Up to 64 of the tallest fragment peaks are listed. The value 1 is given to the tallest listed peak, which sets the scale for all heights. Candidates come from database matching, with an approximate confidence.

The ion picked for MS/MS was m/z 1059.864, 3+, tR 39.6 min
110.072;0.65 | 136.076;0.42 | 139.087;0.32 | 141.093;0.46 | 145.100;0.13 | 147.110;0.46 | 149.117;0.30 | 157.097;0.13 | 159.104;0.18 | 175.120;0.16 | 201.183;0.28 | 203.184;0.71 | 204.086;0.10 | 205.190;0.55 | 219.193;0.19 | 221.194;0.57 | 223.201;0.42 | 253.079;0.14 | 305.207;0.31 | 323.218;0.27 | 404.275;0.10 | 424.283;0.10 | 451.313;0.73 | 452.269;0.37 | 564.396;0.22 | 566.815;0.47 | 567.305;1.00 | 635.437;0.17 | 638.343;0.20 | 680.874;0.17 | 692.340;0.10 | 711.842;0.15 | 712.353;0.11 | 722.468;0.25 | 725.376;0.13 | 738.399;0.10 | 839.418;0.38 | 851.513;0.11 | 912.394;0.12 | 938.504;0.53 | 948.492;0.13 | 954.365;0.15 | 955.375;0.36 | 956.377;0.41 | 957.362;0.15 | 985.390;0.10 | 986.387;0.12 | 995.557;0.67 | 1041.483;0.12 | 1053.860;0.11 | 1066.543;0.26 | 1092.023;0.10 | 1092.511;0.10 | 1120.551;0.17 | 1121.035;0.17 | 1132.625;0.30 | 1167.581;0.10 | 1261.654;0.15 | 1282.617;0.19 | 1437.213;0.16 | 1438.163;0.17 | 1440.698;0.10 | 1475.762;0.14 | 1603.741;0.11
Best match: (+304.21)-FDASNVGATDTGYVDVEHGSESALK(+304.21)
Posterior probability: 99%
Lower-ranked matches: none close
Modifications: an iTRAQ 8-plex tag on the N-terminus and an iTRAQ 8-plex tag on K25; Elemental formula: C123[13C]14H213N35[15N]2O49; Monoisotopic mass: 3176.5723 Da; Backbone bonds with an ion: 20 of 24; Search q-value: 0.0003; Precursor neutral mass: 3176.570 Da; Order not shown by the fragments: F1-D2, G7-A8, T11-G12, G19-S20
Peak identities:
| m/z | ion |
|---|---|
| 451.313 | y1 +K(+304.21) |
| 564.396 | y2 +L |
| 635.437 | y3 +A |
| 722.468 | y4 +S |
| 851.513 | y5 +E |
| 995.557 | y7 +GS |
| 1132.625 | y8 +H |
| 566.815 | y8²⁺ |
| 1261.654 | y9 +E |
| 680.874 | y10²⁺ +V |
| 1475.762 | y11 +D |
| 948.492 | y15²⁺ |
| 1120.551 | y19²⁺ |
| 567.305 | b2 +(+304.21)-FD |
| 638.343 | b3 +A |
| 725.376 | b4 +S |
| 839.418 | b5 +N |
| 1066.543 | b8 +VGA |
| 1167.581 | b9 +T |
| 1282.617 | b10 +D |
| 1440.698 | b12 +TG |
| 1603.741 | b13 +Y |
| 1092.023 | b18²⁺ |
| 424.283 | a1 |
| 1053.860 | parent-H2O³⁺ |
| 157.097 | internal-VG |
| 110.072 | immonium H |
| 136.076 | immonium Y |

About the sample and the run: The sample derives from Penaeus vannamei. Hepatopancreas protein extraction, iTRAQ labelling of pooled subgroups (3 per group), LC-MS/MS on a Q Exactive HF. Conditions of this sample: material: hepatopancreas; treatment: white spot syndrome virus infection; time: 12 h post infection. For digestion, trypsin was used. Spectra were acquired on Q Exactive HF.